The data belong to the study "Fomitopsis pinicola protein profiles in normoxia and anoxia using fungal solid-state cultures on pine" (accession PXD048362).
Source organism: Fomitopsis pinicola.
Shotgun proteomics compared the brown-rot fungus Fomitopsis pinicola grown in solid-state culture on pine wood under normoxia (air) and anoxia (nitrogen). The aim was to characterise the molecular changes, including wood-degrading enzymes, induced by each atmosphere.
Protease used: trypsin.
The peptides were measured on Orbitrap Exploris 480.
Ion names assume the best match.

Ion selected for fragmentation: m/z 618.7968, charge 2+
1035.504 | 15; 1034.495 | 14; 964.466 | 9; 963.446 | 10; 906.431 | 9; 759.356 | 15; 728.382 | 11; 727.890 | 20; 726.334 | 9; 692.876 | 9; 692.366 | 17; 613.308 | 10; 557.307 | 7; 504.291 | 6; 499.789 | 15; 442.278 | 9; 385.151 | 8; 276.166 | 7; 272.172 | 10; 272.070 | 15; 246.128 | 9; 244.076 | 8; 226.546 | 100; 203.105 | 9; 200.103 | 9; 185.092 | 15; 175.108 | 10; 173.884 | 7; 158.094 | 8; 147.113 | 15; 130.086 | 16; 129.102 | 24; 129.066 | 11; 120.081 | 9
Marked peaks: 120.081 = immonium F | 158.094 = y1-NH3 | 175.108 = a2 | 185.092 = b2-H2O | 203.105 = b2 | 272.172 = y2 | 442.278 = y4 | 557.307 = y5 | 759.356 = y7 | 906.431 = y8 | 963.446 = y9 | 1034.495 = y10 | 1035.504 = y10 13C
Possible peptides:
* TTAGFSDDAVPR - confident, 99%
Modified residues: none
Calculated monoisotopic mass: 1235.5782 Da
Precursor error: +0.7 ppm
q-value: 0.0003
Protein match: non-specific serine/threonine protein kinase (FOMPIDRAFT_1142154, S8FRF6)
Residues: 31-42